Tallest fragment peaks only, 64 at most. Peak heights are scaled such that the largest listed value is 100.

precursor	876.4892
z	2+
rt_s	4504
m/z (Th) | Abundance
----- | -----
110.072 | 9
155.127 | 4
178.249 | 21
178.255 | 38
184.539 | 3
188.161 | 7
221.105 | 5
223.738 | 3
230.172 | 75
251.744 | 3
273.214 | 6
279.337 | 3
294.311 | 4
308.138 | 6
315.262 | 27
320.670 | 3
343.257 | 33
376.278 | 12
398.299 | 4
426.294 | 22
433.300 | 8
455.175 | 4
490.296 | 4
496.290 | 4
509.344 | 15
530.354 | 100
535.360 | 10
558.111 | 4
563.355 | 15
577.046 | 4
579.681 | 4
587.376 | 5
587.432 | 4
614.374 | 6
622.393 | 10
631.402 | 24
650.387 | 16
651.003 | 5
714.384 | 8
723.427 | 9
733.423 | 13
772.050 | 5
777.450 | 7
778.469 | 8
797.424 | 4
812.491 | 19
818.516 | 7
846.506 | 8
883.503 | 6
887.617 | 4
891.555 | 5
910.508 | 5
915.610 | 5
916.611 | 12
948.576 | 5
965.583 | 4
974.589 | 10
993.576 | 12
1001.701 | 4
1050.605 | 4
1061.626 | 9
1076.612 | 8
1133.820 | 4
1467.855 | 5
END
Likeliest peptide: [TMT6plex]-LM[Oxidation]HSM[Oxidation]LFTPGK[TMT6plex], near certain
Elemental formula: C73[13C]8H132N16[15N]2O20S2 | Error: +7.0 ppm | Explained intensity: 55% | Backbone bonds with an ion: 9 of 10 | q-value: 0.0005 | Taxon: Desulfitobacterium hafniense | Neutral mass: 1750.964 Da | Order not shown by the fragments: H3-S4
What each peak is: y3 = 530.354 | intact tag = 230.172 | b1 = 343.257 | a1 = 315.262 | y4 = 631.402 | b2-CH4SO = 426.294 | b4-CH4SO = 650.387 | b3-CH4SO = 563.355 | y1 = 376.278 | y7-CH4SO = 974.589 | Imm-H = 110.072 | y8-CH4SO = 1061.626 | y5 = 778.469 | y2 = 433.300 | b4 = 714.384 | y4-NH3 = 614.374 | y6 = 891.555 | b6-CH4SO = 910.508 | b2 = 490.296 | b5-CH4SO = 797.424

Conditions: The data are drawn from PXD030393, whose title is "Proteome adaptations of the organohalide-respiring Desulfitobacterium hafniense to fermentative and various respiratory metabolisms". Species: Desulfitobacterium hafniense DCB-2. Sample details: strain: DCB-2; material: cells; extract: OFF-Gel peptide fraction; fraction: 12. Proteolytic enzyme: trypsin. Mass spectrometer Orbitrap Fusion Lumos, fragmentation HCD.